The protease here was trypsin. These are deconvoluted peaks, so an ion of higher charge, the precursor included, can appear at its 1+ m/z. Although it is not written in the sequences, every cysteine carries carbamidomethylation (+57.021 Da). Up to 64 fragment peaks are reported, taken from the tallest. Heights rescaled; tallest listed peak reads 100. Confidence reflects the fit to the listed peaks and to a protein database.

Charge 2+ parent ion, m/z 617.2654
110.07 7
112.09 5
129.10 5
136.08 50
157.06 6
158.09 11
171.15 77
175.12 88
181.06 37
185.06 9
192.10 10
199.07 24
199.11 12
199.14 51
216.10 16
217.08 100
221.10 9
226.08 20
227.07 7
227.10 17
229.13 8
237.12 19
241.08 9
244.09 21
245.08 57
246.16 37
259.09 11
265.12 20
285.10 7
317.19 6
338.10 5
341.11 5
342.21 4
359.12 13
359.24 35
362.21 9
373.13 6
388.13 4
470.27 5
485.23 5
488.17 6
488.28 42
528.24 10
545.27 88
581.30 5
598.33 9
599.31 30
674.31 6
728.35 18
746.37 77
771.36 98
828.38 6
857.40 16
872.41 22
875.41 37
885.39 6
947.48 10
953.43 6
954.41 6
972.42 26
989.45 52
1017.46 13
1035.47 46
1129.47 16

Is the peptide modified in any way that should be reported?
No, nothing to report.

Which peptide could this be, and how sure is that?
1. DENEEEELAR, 99%

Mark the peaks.
y1 175.12
y2 246.16
y3 359.24
y4 488.28
y6 746.37
y7 875.41
y8 989.45
b2 245.08
b3 359.12
y1-NH3 158.09
y2-NH3 229.13
y3-NH3 342.21
y4-H2O 470.27
y5-H2O 599.31
y6-H2O 728.35
y7-H2O 857.40
y8-NH3 972.42
b2-H2O 227.07
b3-H2O 341.11
a2 217.08
int(EN-CO) 216.10
int(EN-H2O) 226.08
int(EE-H2O) 241.08
int(EN) 244.09
int(EE) 259.09
int(ENE) 373.13
int(EEE) 388.13
R-NH3 immonium 112.09

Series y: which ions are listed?
y1, y2, y3, y4, y6, y7 and y8.

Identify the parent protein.
Nucleosome assembly protein 1-like 1 isoform X1 (LOC118270957, A0A9R0D6Y5, Spodoptera frugiperda), residues 153 to 162.